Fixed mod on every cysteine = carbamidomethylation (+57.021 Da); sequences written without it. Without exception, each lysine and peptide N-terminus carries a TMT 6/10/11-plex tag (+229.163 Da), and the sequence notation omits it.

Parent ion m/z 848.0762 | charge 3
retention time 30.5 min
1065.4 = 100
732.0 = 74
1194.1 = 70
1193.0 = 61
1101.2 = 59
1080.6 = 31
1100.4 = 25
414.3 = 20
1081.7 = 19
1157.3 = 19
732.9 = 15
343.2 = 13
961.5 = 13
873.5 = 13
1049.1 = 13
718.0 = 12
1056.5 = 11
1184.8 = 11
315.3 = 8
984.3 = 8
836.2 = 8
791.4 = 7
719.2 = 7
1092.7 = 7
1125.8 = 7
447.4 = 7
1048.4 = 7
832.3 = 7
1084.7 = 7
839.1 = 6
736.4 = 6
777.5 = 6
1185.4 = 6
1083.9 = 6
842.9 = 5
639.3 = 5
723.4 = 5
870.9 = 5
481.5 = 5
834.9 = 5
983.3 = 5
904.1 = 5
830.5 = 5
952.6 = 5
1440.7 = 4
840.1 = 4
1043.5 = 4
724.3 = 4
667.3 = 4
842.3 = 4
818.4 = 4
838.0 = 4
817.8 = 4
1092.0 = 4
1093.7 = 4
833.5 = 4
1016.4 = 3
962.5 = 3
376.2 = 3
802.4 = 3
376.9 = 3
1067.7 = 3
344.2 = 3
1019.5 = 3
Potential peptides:
1) IAPQYYDMSNFPQCEAK and a sodium ion in place of a proton (+21.982 Da), position not fixed by the fragments, very likely, 90%
From protein: ATP-dependent RNA helicase DHX15 (DHX15, O43143) | Observed mass: 2541.207 Da
Ion assignments:
m/z 376.2: y1
m/z 447.4: y2
m/z 736.4: y4
m/z 961.5: y6
m/z 1440.7: y10
m/z 870.9: y12^2+
m/z 952.6: y13^2+
m/z 1016.4: y14^2+
m/z 1065.4: y15^2+
m/z 1100.4: y16^2+
m/z 343.2: b1
m/z 414.3: b2
m/z 639.3: b4
m/z 802.4: b5
m/z 718.0: b10^2+
m/z 791.4: b11^2+
m/z 904.1: b13^2+
m/z 984.3: b14^2+
m/z 1048.4: b15^2+
m/z 1083.9: b16^2+
m/z 315.3: a1
m/z 962.5: y6 iso1

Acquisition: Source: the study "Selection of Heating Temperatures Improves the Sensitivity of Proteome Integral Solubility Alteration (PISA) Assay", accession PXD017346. This sample is of Homo sapiens origin. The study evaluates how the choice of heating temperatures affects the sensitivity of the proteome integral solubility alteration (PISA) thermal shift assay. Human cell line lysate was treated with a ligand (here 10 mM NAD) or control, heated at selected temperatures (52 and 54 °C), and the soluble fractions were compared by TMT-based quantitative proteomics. Sample conditions: material: cell line lysate. Enzyme used for proteolysis: trypsin. Instrument: Orbitrap Fusion; fragmentation: CID. Low-resolution MS/MS; allow 0.5 m/z on fragment masses.